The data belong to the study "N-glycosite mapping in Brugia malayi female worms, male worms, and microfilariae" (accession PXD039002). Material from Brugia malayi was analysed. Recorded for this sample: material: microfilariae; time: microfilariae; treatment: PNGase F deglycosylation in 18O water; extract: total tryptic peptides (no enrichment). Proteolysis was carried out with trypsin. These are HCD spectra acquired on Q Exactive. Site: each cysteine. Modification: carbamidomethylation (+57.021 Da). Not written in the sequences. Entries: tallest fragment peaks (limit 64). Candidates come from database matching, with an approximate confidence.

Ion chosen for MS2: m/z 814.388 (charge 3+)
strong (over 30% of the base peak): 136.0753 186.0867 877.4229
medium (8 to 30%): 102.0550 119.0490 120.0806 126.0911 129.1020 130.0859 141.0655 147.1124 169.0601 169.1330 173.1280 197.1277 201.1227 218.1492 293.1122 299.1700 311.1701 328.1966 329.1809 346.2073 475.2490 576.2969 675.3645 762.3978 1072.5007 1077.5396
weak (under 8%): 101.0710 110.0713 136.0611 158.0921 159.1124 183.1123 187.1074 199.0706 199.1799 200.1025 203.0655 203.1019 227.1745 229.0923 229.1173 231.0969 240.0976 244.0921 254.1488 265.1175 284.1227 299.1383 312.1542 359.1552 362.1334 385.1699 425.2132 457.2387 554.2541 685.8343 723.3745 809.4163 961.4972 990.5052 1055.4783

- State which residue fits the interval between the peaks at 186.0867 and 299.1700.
  A gap of 113.0833 fits leucine or isoleucine (L/I), residue mass 113.0841.

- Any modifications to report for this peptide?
  No modification to report.

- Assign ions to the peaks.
  y1 (147.1124); y2 (218.1492); y3 (346.2073); y4 (475.2490); y5 (576.2969); y6 (675.3645); y7 (762.3978); y8 (877.4229); y9 (990.5052); y10 (1077.5396); b2 (186.0867); b3 (299.1700); b7 (723.3745); b10 (1072.5007); y1-H2O (129.1020); y1-NH3 (130.0859); y2-NH3 (201.1227); y3-H2O (328.1966); y3-NH3 (329.1809); y4-H2O (457.2387); b2-NH3 (169.0601); b10-NH3 (1055.4783); a2 (158.0921); int SV-CO (159.1124); int PV-CO (169.1330); int SV (187.1074); int PV (197.1277); int QA (200.1025); int DS (203.0655); int TE-CO (203.1019); int NN (229.0923); int LD (229.1173); int TE (231.0969); int NE (244.0921); int YE-CO (265.1175); int YE (293.1122); int PVN (311.1701); int TEQ (359.1552); int PVNN (425.2132); int PVNNE (554.2541); imm(Q) (101.0710); imm(E) (102.0550); imm(Y) (136.0753)

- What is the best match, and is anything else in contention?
  ANLPVNNEGYYESLDSVTEQAK (0.99)

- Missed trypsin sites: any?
  No site was missed.

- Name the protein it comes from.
  BMA-TLN-1, isoform a (bma-tln-1, A0A0J9Y905), residues 1389 to 1410.

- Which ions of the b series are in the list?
  b2, b3, b7 and b10.

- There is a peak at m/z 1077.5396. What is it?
  m/z 1077.5396 = y10; the last 10 residues (SLDSVTEQAK), charge 1+.